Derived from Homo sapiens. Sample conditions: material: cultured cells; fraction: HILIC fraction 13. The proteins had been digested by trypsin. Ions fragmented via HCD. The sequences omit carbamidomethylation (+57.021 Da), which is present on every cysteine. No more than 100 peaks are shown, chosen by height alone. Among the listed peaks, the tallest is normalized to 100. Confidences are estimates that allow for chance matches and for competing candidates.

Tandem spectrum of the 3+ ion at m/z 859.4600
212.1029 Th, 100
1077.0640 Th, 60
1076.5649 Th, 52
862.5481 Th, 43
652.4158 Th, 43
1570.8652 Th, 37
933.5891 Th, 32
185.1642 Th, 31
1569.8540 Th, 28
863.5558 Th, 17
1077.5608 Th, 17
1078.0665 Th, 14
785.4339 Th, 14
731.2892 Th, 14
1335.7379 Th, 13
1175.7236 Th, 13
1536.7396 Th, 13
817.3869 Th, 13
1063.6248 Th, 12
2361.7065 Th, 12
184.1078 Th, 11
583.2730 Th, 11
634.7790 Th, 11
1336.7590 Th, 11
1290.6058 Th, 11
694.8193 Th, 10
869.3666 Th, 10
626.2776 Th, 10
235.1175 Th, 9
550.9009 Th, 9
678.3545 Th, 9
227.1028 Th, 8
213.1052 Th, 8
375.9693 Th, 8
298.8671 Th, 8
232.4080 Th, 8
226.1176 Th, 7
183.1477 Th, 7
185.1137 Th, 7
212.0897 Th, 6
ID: VLPNPEGEGLPHCLEAPLPAVLPR picked at isotope +1
Posterior probability: 0.70
Also possible: VLPN[+0.9840]PEGEGLPHCLEAPLPAVLPR (0.20)
Deamidation and a 13C precursor both add about 1 Da.
Protein match: Nucleic acid dioxygenase ALKBH1 (ALKBH1, Q13686)
Protein positions: 292-315
Protein's organism: Homo sapiens
Precursor neutral mass: 2575.358 Da (M+1 peak)
Ion assignments, taking the likeliest candidate: 212.1029 is internal PN, 1077.0640 is y20++ isotope, 1076.5649 is y20++, 862.5481 is y8, 652.4158 is y6, 1570.8652 is y14 isotope, 933.5891 is y9, 185.1642 is a2, 1569.8540 is y14, 863.5558 is y8 isotope, 1077.5608 is y20++ 2nd isotope, 1078.0665 is y20++ 3rd isotope, 785.4339 is y14++, 1335.7379 is y12, 1175.7236 is y11, 184.1078 is internal PN-CO, 583.2730 is internal PEGEGL, 235.1175 is internal PH, 227.1028 is internal PE, 213.1052 is internal PN isotope